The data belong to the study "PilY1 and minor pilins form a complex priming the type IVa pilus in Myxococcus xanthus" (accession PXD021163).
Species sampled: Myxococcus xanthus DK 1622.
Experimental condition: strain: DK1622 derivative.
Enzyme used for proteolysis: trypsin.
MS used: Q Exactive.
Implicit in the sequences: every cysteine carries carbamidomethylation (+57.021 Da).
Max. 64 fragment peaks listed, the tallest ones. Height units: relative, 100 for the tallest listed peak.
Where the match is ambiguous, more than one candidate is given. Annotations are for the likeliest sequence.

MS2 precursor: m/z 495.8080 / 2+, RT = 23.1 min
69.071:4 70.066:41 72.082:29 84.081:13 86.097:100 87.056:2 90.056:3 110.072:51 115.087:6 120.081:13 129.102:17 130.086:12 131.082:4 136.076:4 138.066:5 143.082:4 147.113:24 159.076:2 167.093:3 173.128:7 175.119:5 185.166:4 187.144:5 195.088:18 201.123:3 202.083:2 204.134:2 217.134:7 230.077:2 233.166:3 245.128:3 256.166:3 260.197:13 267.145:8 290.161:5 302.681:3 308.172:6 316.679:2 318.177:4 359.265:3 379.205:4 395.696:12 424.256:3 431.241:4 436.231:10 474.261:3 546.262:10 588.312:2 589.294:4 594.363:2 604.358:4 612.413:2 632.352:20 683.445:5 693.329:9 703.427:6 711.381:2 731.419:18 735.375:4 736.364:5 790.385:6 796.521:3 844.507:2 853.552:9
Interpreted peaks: imm P 70.066 | imm V 72.082 | imm K-NH3 84.081 | imm L/I 86.097 | imm H 110.072 | y1-H2O+ 129.102 | y1-NH3+ 130.086 | y1+ 147.113 | a2+ 167.093 | b2+ 195.088 | y2+ 260.197 | b6++ 267.145 | b3-H2O+ 290.161 | b3+ 308.172 | b7++ 316.679 | y3+ 359.265 | b4+ 379.205 | b5+ 436.231 | a7+ 604.358 | y6+ 612.413 | b7+ 632.352 | y7+ 683.445 | a8+ 703.427 | b8+ 731.419 | b9+ 844.507 | y9+ 853.552
Putative peptide: HGLAGPVVIK - very strong, 99%
Mods: none
Molecular formula: C46H79N13O11
Calculated mass: 989.6022 Da
Intensity explained: 71%
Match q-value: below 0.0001
Protein's organism: Myxococcus xanthus
Observed mass: 989.601 Da